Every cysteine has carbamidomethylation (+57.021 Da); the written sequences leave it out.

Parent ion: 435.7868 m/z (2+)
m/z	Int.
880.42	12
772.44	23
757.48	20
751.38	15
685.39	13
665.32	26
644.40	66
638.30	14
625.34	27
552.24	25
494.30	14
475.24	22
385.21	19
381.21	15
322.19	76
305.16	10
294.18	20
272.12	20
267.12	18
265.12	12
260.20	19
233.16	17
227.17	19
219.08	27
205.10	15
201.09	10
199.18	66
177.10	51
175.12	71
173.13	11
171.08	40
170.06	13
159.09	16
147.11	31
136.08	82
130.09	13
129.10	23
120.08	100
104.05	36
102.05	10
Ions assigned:
* 147.11 = y1+ +K
* 260.20 = y2+ +L
* 644.40 = y6+
* 757.48 = y7+ +L
* 227.17 = b2+ +LL
* 129.10 = y1-H2O+
* 130.09 = y1-NH3+
* 199.18 = a2+
* 272.12 = internal AEA
* 385.21 = internal LAEA
* 102.05 = immonium E
Possible peptides:
1) LLAEALLK (near certain, 98%)
Molecular formula: C41H75N9O11 | Calculated mass: 869.5586 Da | Error: +0.5 ppm | Bond coverage: 4 of 7 | Residues whose order the peaks leave open: A3-L6

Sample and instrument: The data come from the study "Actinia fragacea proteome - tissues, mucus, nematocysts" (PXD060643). The biological source of the sample is Actinia fragacea. Protease used: trypsin. The data come from Q Exactive HF.